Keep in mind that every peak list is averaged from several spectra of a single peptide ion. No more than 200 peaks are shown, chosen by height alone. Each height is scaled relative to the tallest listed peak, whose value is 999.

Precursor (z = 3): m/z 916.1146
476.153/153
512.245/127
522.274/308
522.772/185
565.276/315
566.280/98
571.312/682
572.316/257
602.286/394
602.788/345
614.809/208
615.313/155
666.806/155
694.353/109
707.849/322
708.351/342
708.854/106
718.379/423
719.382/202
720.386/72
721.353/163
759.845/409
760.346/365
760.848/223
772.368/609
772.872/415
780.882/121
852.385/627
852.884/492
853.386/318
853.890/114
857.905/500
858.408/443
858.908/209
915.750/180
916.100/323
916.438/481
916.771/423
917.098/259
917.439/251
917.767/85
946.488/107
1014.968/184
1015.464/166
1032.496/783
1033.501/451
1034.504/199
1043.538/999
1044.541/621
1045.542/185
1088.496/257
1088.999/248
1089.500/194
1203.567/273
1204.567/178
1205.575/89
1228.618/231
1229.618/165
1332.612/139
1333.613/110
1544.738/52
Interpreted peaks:
mz,ion
571.31,y5
718.38,y6 +F
946.49,y8 +DL
1043.54,y9 +P
522.27,y9²⁺
1203.57,y10 +C[Carbamidomethyl]
602.29,y10²⁺
1332.61,y11 +E
666.81,y11²⁺
759.85,y12²⁺ +W
857.91,y14²⁺ +PV
721.35,b8
1032.50,b11 +PDV
565.28,b12²⁺ +P
1228.62,b13 +V
614.81,b13²⁺
707.85,b14²⁺ +W
772.37,b15²⁺ +E
852.39,b16²⁺ +C[Carbamidomethyl]
1014.97,b19²⁺ +PDL
1088.50,b20²⁺ +F
916.10,p³⁺
476.15,WEC[Carbamidomethyl] internal
512.25,PVWE internal
694.35,PDVPVW internal
522.77,y9²⁺ iso1
572.32,y5 iso1
602.79,y10²⁺ iso1
615.31,b13²⁺ iso1
708.35,b14²⁺ iso1
708.85,b14²⁺ iso2
719.38,y6 iso1
720.39,y6 iso2
760.35,y12²⁺ iso1
760.85,y12²⁺ iso2
772.87,b15²⁺ iso1
852.88,b16²⁺ iso1
853.39,b16²⁺ iso2
853.89,b16²⁺ iso3
858.41,y14²⁺ iso1
858.91,y14²⁺ iso2
916.44,p³⁺ iso1
916.77,p³⁺ iso2
917.10,p³⁺ iso3
1015.46,b19²⁺ iso1
1033.50,b11 iso1
1034.50,b11 iso2
1044.54,y9 iso1
1045.54,y9 iso2
1089.00,b20²⁺ iso1
1089.50,b20²⁺ iso2
1204.57,y10 iso1
1205.58,y10 iso2
1229.62,b13 iso1
1333.61,y11 iso1
Potential peptides:
1. GSAPLHASPDVPVWEC[Carbamidomethyl]PDLFPVAER [90%]
Mods: carbamidomethylation on C16; Order not shown by the fragments: G1-S8, P9-V11, D18-L19, P21-R25

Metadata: The sample analysed here came from Zea mays. MS2 fragmentation method: CID.